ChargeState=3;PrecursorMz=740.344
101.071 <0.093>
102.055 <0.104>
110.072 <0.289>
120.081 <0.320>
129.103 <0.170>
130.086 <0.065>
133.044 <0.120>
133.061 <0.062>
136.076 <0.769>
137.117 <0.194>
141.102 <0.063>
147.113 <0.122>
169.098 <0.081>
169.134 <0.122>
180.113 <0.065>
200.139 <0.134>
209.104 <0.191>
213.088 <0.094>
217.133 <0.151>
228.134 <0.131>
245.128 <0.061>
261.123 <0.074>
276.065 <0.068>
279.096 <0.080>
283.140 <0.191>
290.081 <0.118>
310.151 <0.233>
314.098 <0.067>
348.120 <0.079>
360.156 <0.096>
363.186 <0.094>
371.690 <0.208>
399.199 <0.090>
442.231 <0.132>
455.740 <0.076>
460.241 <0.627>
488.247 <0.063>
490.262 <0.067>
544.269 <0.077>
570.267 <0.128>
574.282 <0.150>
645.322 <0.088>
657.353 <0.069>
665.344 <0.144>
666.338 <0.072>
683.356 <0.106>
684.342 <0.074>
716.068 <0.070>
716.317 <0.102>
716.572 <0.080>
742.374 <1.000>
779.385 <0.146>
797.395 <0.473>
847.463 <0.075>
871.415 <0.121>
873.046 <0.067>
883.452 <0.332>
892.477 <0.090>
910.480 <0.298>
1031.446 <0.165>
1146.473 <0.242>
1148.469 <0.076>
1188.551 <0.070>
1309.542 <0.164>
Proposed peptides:
#1 AHTPYINIYN(deam)C(cam)EPANPSEK (confidence 0.99)
PTMs: deamidation on N10 and carbamidomethylation on C11
Elemental formula: C97H143N25O33S
Theoretical neutral mass: 2218.0001 Da
Matched intensity: 73%
Protein match: B-lymphocyte antigen CD20 (MS4A1, P11836)
Organism: Homo sapiens
Neutral mass: 2218.010 Da
Residues the ladder does not order: A1-H2, P4-Y5, S17-E18
Explained peaks: 102.055 imm E, 110.072 imm H, 129.103 y1-18, 130.086 y1-17, 133.044 imm C(cam), 136.076 imm Y, 141.102 int(PA-28), 147.113 y1, 169.098 int(PA), 200.139 int(IN-28), 209.104 b2, 228.134 int(IN), 261.123 int(PY), 276.065 int(N(deam)C(cam)), 279.096 int(YN(deam)), 283.140 int(PAN), 290.081 int(C(cam)E), 310.151 b3, 363.186 y3, 371.690 y7^2, 399.199 b7^2, 442.231 y4-18, 455.740 b8^2, 460.241 y4, 488.247 int(PYIN), 570.267 b5, 574.282 y5, 645.322 y6, 665.344 b6-18, 683.356 b6, 742.374 y7, 779.385 b7-18, 797.395 b7, 871.415 y8, 910.480 b8, 1031.446 y9, 1146.473 y10, 1309.542 y11

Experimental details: Sample origin: Homo sapiens. The proteins were cleaved with trypsin. The fragmentation method was HCD.